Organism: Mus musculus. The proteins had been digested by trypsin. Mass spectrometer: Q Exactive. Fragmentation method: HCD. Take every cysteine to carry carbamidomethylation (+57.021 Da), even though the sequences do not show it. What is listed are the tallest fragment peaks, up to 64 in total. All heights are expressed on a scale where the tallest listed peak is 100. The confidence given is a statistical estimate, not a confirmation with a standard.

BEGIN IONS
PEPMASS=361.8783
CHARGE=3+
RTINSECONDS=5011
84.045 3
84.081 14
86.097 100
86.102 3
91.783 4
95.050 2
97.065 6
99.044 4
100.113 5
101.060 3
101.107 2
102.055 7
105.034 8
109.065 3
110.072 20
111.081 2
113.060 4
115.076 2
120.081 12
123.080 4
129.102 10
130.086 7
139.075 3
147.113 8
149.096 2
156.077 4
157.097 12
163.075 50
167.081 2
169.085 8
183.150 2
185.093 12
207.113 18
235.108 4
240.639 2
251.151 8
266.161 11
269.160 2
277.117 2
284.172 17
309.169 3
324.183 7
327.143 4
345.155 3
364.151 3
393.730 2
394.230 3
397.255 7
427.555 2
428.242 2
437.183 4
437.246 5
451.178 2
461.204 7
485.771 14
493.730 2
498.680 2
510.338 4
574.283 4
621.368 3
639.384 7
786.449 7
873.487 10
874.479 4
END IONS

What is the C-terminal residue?
K = lysine.

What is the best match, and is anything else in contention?
LPSFELLHK
Certainty: 0.99
Runners-up: none found

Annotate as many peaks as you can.
y1 +K	147.113
y2 +H	284.172
y3 +L	397.255
y4 +L	510.338
y5 +E	639.384
y6 +F	786.449
y6(2+)	393.730
y7 +S	873.487
y7(2+)	437.246
y8(2+) +P	485.771
y8(3+)	324.183
b5	574.283
y1-18	129.102
y1-17	130.086
y2-18	266.161
y5-18	621.368
y7-18(2+)	428.242
a2	183.150
int. PS-28	157.097
int. PS-18	167.081
int. PS	185.093
int. SF-28	207.113
int. SF	235.108
int. LH	251.151
int. FE	277.117
int. SFE	364.151
int. PSFE	461.204
Imm-E-18	84.045
Imm-K-17	84.081
Imm-L/I	86.097
Imm-K	101.107
Imm-E	102.055
Imm-H	110.072
Imm-F	120.081